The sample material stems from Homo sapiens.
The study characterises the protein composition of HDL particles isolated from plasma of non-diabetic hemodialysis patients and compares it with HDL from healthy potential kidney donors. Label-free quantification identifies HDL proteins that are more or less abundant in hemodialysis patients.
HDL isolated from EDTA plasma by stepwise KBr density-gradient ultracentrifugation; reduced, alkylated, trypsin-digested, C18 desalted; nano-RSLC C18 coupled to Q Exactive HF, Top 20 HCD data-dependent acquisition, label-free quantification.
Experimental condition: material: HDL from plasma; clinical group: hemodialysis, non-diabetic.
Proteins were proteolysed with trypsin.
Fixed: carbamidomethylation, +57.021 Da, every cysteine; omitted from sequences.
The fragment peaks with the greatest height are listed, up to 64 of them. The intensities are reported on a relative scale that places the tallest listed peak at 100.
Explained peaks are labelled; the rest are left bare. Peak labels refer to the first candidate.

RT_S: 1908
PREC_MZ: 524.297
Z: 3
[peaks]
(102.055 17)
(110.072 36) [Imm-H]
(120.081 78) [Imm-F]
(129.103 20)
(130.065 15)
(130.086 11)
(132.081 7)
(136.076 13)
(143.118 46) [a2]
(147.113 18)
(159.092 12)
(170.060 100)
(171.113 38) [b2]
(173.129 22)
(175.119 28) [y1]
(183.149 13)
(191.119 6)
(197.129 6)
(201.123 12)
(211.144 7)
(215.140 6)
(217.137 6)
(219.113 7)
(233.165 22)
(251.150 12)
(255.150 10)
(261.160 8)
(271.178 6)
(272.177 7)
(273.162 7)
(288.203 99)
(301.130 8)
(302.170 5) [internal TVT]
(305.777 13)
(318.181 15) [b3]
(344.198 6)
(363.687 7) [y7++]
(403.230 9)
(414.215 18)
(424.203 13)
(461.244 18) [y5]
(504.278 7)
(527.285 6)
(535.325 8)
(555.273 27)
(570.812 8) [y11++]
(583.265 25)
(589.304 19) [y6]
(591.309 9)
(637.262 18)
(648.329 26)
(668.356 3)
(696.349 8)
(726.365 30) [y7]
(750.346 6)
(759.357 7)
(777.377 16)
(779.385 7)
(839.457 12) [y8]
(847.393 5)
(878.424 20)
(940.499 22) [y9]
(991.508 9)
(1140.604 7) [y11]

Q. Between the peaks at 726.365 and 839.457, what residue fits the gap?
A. They sit 113.092 apart, and that matches leucine or isoleucine (L/I) (residue mass 113.084).

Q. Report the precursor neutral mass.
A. The value is 1569.869 Da, the product of (m/z − 1.00728) and 3.

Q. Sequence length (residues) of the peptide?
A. 15 residues in total.

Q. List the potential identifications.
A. VAFLTVTLHQGGATR - secure

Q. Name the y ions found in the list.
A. y1, y5, y6, y7, y8, y9 and y11.

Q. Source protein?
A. Phosphatidylinositol-glycan-specific phospholipase D (GPLD1, P80108), residues 679 to 693.

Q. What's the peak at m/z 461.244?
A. m/z 461.244 is due to y5, that is, the last 5 residues (GGATR), charge 1+.